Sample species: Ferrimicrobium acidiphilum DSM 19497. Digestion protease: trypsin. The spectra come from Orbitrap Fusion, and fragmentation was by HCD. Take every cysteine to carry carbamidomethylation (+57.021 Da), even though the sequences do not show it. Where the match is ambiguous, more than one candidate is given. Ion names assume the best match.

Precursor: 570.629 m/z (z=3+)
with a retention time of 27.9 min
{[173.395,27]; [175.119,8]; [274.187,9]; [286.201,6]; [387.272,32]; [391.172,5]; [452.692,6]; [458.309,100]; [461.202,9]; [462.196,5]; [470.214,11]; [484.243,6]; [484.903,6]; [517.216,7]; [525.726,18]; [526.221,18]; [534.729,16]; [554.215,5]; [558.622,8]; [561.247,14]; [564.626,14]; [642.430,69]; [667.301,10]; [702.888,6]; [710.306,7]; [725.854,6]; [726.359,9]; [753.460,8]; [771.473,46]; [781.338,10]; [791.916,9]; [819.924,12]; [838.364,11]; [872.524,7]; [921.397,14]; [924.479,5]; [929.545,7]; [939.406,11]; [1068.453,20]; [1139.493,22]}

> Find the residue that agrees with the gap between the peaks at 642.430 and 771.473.
The gap amounts to 129.043; the matching residue is glutamine (Q) with deamidation at residue mass 129.043.

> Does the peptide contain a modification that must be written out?
Yes. To be listed: deamidation on Q10.

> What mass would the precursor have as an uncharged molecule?
In daltons, 1708.865, from (m/z − 1.00728) × 3.

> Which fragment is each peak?
175.119 [y1 +R], 274.187 [y2 +V], 387.272 [y3 +L], 458.309 [y4 +A], 286.201 [y5++ +L], 642.430 [y6 +A], 771.473 [y7 +Q(deam)], 872.524 [y8 +T], 929.545 [y9 +G], 819.924 [y15++], 554.215 [b5], 667.301 [b6 +L], 781.338 [b7 +N], 391.172 [b7++], 838.364 [b8 +G], 939.406 [b9 +T], 470.214 [b9++], 1068.453 [b10 +Q(deam)], 534.729 [b10++], 1139.493 [b11 +A], 702.888 [y13-NH3++], 921.397 [b9-H2O], 461.202 [b9-H2O++], 525.726 [b10-H2O++], 526.221 [b10-NH3++], 561.247 [b11-H2O++], 564.626 [precursor-H2O+++]

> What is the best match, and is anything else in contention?
AGCQHLNGTQ(deam)ALALVR
How sure: 99%

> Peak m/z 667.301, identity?
The peak at m/z 667.301 belongs to b6, i.e. the first 6 residues (AGCQHL), charge 1+.

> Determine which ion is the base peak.
Peak at m/z 458.309, assigned y4: the last 4 residues (ALVR), charge 1+.

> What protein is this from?
Putative transcriptional regulator YvhJ (yvhJ, A0A0D8FXJ1), residues 218 to 233.